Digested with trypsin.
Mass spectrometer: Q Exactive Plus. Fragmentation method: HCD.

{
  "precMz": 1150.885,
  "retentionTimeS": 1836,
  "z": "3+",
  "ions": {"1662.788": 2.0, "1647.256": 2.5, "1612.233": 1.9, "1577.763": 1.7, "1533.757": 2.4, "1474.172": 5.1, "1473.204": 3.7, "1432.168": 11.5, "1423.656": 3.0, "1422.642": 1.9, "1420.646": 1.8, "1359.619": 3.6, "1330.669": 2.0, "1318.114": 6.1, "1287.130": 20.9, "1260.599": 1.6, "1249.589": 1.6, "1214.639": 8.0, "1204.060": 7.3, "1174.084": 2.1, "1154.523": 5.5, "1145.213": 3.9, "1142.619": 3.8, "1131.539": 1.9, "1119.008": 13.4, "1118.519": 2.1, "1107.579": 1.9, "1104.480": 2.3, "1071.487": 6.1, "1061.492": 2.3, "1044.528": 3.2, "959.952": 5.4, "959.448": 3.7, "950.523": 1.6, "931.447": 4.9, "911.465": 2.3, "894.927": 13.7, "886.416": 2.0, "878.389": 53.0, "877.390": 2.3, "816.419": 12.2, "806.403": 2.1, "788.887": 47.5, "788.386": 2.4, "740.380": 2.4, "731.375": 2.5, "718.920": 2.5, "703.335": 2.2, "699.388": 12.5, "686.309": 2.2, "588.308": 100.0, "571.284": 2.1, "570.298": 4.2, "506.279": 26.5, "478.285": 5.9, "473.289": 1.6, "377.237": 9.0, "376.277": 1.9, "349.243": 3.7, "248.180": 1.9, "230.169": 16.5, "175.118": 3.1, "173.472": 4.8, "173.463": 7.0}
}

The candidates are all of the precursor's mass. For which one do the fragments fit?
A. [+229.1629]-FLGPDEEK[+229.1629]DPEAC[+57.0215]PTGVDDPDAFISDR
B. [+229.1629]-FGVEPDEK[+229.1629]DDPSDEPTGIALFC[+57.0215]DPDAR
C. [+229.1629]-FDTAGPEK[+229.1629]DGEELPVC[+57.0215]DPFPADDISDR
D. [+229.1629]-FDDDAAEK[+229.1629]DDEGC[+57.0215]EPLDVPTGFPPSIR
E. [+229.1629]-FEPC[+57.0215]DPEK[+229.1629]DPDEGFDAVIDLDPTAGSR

E fits best. How many b and y ions match? 3 for A, 2 for B, 4 for C, 2 for D and 26 for E.

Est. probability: 0.99
Peaks accounted for: 175.12 y1, 230.17 tag ion, 349.24 a1, 377.24 b1, 473.29 internal K[+229.1629]D, 478.29 a2, 506.28 b2, 570.30 y6-H2O, 571.28 y6-NH3, 588.31 y6, 686.31 y7-NH3, 699.39 internal DPEK[+229.1629], 703.34 y7, 731.38 b8^2+, 788.89 b9^2+, 816.42 y8, 878.39 b5, 886.42 b11-NH3^2+, 894.93 b11^2+, 911.47 internal PEK[+229.1629]DPD, 931.45 y9, 959.45 b12^2+, 959.95 b12^2+ iso1, 1044.53 y10, 1061.49 b14^2+, 1104.48 b7, 1119.01 b15^2+, 1145.21 precursor-NH3^3+, 1154.52 b16^2+, 1174.08 y20^2+, 1204.06 b17^2+, 1214.64 y12, 1260.60 b18^2+, 1287.13 y22^2+, 1318.11 b19^2+, 1423.66 b21-NH3^2+, 1432.17 b21^2+, 1533.76 y15, 1662.79 y16